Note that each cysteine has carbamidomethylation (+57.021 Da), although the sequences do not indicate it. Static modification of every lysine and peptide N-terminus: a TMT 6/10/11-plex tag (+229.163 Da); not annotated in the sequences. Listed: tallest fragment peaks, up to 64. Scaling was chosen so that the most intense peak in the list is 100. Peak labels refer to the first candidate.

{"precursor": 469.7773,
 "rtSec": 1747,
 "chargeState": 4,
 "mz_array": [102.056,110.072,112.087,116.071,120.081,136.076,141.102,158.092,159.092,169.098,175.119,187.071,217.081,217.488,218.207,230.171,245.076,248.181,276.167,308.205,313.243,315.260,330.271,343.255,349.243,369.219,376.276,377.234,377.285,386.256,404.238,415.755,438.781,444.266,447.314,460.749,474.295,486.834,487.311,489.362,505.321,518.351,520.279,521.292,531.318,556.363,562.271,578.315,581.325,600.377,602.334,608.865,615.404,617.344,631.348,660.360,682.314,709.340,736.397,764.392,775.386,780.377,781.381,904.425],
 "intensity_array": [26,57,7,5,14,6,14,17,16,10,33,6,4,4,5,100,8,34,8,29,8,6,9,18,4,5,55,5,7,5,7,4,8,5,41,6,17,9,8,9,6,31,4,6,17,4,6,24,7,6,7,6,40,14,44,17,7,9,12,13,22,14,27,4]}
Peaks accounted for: imm. E at 102.056 | intact tag at 230.171 | y4++ at 308.205 | a1 at 315.260 | b1 at 343.255 | y1 at 376.276 | y2 at 447.314 | b2 at 474.295 | y5++ at 486.834 | y3 at 518.351 | b3 at 531.318 | internal-DEK at 602.334 | y7++ at 608.865 | y4 at 615.404 | b7++ at 631.348 | b4 at 660.360 | b5 at 775.386 | b6 at 904.425
Best candidate: LMGEDEKPAAK
Match probability: 99%
Close rivals: none close
Modified residues: only the fixed ones
Theoretical neutral mass: 1875.0744 Da
Error: +3.0 ppm
Share of listed intensity explained: 50%
Bond coverage: 10 of 10
Precursor neutral mass: 1875.080 Da
Order not shown by the fragments: none

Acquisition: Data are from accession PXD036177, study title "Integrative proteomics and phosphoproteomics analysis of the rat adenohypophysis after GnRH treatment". Origin (species): Rattus norvegicus. Recorded for this sample: material: adenohypophysis; multiplexed conditions: negative control and GnRH (gonadorelin) treated. Protease used: trypsin. Spectra from Q Exactive HF, fragmentation method HCD.